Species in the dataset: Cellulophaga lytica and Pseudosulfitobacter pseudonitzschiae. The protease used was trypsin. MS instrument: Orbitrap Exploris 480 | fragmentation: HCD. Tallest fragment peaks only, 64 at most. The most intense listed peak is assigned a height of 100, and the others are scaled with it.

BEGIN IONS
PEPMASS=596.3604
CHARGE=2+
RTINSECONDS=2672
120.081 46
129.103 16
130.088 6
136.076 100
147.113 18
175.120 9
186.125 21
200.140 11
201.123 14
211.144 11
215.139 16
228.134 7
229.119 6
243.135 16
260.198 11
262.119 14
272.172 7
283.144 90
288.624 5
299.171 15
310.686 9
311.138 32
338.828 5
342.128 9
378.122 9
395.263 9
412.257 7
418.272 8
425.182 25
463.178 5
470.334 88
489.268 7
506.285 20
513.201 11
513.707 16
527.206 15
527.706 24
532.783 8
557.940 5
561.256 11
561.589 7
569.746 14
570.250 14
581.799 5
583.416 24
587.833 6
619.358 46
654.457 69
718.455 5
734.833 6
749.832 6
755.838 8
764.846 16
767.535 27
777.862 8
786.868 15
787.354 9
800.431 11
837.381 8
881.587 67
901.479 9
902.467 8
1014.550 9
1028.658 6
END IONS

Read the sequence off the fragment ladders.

Precursor m/z 596.3604, charge 2+, neutral mass 1190.706 Da.

y fragments, read from the C-terminus, starting with one water and one proton (19.018):
y1 147.113: +128.095 = K
y2 260.198: +113.085 = L/I
y4 470.334: +210.136 = perhaps L/I + P (order unknown)
y5 583.416: +113.082 = L/I
y6 654.457: +71.041 = A
y7 767.535: +113.078 = L/I
y8 881.587: +114.052 = N
y9 1028.658: +147.071 = F
Subtract the last y ion from the whole peptide (MH+): 163.06 = Y

b-ion series, N-terminus onward, starting at 1.007 (a proton):
b2 311.138: +310.131 = perhaps F + Y (order unknown)
b3 425.182: +114.044 = N

The steps fix YFNLAL{210.136}LK, where a mass stands for residues that they leave open. Mass does not tell L from I, so L stands for either.

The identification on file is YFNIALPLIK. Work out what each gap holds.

210.136 Da is PL, whose residues add up to 210.137.
Calculated mass 1190.706 Da; observed 1190.706 Da.

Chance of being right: 99%
Peak labels: 120.081 is imm. F, 129.103 is y1-H2O, 130.088 is y1-NH3, 136.076 is imm. Y, 147.113 is y1, 200.140 is int NI-CO, 211.144 is int LP, 228.134 is int NI, 260.198 is y2, 262.119 is int FN, 283.144 is a2, 299.171 is int NIA, 311.138 is b2, 395.263 is int IALP, 412.257 is int NIAL, 425.182 is b3, 470.334 is y4, 583.416 is y5, 654.457 is y6, 767.535 is y7, 881.587 is y8, 1028.658 is y9